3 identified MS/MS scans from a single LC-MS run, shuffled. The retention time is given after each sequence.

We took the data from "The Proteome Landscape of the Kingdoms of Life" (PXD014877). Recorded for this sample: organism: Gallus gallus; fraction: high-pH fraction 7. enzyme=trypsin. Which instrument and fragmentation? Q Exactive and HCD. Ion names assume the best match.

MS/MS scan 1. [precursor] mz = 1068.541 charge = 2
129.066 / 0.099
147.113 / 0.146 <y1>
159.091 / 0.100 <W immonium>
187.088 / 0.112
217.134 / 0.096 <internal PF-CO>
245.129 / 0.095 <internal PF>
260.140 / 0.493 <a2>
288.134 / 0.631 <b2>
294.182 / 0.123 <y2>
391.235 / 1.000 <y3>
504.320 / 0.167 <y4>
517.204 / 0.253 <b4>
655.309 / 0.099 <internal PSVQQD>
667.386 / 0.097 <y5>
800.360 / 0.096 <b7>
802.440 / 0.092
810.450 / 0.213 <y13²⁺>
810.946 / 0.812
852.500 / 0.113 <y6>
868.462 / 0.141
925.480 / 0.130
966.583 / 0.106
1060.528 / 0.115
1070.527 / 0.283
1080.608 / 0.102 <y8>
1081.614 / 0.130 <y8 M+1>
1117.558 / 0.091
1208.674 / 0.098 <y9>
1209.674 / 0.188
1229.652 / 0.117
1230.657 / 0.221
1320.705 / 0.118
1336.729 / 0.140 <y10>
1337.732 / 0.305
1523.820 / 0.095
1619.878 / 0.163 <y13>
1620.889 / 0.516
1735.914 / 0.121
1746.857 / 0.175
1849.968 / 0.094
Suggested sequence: TWNDPSVQQDIK[Carbamidomethyl]YLPFK [strong, 90%]
RT (min): 153.8

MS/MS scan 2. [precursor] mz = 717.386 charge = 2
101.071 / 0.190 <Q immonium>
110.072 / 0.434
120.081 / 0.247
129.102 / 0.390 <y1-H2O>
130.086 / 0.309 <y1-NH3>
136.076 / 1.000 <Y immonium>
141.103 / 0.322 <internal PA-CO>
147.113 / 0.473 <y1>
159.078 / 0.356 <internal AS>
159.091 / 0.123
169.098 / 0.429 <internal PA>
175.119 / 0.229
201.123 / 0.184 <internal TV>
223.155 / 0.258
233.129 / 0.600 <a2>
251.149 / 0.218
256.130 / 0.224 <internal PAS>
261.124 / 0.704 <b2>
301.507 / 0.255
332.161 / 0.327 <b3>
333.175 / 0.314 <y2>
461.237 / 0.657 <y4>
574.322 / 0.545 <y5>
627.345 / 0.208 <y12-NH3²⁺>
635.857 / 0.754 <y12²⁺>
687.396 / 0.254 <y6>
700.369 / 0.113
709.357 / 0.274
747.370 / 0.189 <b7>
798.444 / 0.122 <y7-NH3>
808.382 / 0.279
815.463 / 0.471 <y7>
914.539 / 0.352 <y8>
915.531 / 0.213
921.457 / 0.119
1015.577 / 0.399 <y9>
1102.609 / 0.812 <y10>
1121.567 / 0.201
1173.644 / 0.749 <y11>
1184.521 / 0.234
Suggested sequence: YPASTVQILGAE[Carbamidomethyl]K [strong, 90%]
RT (min): 103.1

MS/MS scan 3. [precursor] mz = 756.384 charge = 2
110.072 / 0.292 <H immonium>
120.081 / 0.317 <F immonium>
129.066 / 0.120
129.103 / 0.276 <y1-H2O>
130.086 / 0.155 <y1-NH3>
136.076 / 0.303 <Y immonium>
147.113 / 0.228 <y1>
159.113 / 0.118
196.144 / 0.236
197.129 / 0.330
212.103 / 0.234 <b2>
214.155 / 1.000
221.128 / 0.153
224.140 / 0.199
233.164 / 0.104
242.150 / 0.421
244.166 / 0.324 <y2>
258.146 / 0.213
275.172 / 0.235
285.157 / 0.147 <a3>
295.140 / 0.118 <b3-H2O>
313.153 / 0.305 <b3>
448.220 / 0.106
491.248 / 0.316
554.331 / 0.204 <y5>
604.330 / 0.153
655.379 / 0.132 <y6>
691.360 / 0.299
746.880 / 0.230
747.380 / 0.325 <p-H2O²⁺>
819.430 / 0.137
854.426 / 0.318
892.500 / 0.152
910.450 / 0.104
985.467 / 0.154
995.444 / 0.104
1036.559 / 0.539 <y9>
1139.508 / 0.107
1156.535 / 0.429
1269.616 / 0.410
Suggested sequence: PNTYPFHTPVNPK [very strong, 99%]
RT (min): 114.5